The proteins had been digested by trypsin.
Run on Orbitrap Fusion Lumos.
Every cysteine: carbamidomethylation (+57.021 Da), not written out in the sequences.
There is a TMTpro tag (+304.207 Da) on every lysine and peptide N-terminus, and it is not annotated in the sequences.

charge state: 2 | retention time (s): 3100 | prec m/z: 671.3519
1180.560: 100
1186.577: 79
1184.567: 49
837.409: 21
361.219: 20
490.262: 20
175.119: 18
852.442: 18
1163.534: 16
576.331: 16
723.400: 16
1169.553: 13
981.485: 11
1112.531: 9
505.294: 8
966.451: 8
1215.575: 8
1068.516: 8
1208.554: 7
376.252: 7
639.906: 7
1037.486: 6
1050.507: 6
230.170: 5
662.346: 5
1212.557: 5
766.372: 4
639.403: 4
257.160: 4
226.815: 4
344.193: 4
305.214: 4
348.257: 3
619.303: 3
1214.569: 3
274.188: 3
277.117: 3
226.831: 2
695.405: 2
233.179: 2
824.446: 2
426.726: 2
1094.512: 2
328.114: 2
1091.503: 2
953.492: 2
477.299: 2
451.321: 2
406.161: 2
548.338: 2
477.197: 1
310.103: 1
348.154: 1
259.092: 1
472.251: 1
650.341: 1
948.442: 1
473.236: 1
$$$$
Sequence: AEAFEESVR
Assignment confidence: secure, 99%
Modified residues: only the fixed ones; Formula: C52[13C]7H93N13[15N]2O20; Theoretical neutral mass: 1340.6897 Da; Error: -0.3 ppm; Cleavages seen: 8 of 8; Measured neutral mass: 1340.689 Da
Interpreted peaks: 175.119 y1, 274.188 y2, 361.219 y3, 490.262 y4, 619.303 y5, 766.372 y6, 837.409 y7, 966.451 y8, 376.252 b1, 505.294 b2, 576.331 b3, 723.400 b4, 852.442 b5, 981.485 b6, 1068.516 b7, 257.160 y2-NH3, 344.193 y3-NH3, 472.251 y4-H2O, 473.236 y4-NH3, 948.442 y8-H2O, 1050.507 b7-H2O, 348.257 a1, 477.299 a2, 548.338 a3, 695.405 a4, 824.446 a5, 953.492 a6, 662.346 prec-H2O++, 348.154 internal EAF, 406.161 internal FEE, 477.197 internal EAFE, 305.214 whole tag